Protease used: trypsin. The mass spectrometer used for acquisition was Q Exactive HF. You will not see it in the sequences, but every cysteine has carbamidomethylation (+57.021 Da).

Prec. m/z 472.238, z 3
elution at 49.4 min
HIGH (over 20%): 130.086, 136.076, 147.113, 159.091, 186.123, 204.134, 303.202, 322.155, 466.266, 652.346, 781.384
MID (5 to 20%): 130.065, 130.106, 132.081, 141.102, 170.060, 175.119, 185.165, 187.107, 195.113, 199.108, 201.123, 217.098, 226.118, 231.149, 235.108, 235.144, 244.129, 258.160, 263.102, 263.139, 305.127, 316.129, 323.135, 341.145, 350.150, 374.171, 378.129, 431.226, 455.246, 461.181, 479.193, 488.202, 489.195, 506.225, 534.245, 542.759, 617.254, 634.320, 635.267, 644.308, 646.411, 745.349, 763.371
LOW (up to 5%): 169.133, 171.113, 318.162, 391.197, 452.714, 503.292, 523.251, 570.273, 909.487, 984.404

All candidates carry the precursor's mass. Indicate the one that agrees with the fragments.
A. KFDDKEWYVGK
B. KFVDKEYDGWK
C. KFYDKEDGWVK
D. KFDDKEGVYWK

Option A. Matches (b and y ions) = 12 for A, 2 for B, 3 for C and 10 for D.

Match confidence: 99%
Interpreted peaks:
m/z 130.086: y1-NH3
m/z 136.076: imm(Y)
m/z 147.113: y1
m/z 159.091: imm(W)
m/z 186.123: y2-H2O
m/z 187.107: y2-NH3
m/z 204.134: y2
m/z 235.108: internal-FD-CO
m/z 235.144: internal-YV-CO
m/z 244.129: internal-DK
m/z 258.160: b2-H2O
m/z 263.102: internal-FD
m/z 263.139: internal-YV
m/z 303.202: y3
m/z 316.129: internal-EW
m/z 318.162: y5-NH3^2+
m/z 322.155: internal-WY-CO
m/z 350.150: internal-WY
m/z 374.171: b3-NH3
m/z 378.129: internal-FDD
m/z 391.197: b3
m/z 455.246: y7^2+
m/z 461.181: internal-EWY-H2O
m/z 466.266: y4
m/z 479.193: internal-EWY
m/z 488.202: internal-DDKE
m/z 489.195: b4-NH3
m/z 506.225: b4
m/z 570.273: y9^2+
m/z 634.320: b5
m/z 652.346: y5
m/z 745.349: b6-H2O
m/z 781.384: y6
m/z 909.487: y7